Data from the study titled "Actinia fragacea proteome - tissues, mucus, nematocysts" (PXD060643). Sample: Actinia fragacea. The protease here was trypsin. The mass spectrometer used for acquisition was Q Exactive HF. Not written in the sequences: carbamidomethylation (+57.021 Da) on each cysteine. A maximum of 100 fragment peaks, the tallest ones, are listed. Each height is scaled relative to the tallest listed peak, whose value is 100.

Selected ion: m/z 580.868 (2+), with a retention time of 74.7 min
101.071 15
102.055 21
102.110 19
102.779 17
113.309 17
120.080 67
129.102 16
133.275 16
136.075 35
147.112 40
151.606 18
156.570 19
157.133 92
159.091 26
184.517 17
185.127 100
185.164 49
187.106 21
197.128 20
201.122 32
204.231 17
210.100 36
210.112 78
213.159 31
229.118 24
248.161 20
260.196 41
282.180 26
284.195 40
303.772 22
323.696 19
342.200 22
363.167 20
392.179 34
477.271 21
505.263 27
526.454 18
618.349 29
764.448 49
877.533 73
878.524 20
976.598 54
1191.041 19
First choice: ALVLLDYIIK
Confidence: near certain, 99%
Competing matches: -
Formula: C57H97N11O14
Theoretical neutral mass: 1159.7216 Da
Bonds covered: 5 of 9
Protein: Epsin-2-like (LOC116299297, A0A6P8ICZ3)
Position in protein: 74-83
Precursor neutral mass: 1159.721 Da
Order not fixed by the main ion series: A1-L2, L5-I8
Labelled peaks:
y1-18	129.102
Y immonium	136.075
y1	147.112
a2	157.133
b2	185.127
y2	260.196
b3	284.195
internal LLD	342.200
internal LDY	392.179
internal LLDY	505.263
y6	764.448
y7	877.533
y8	976.598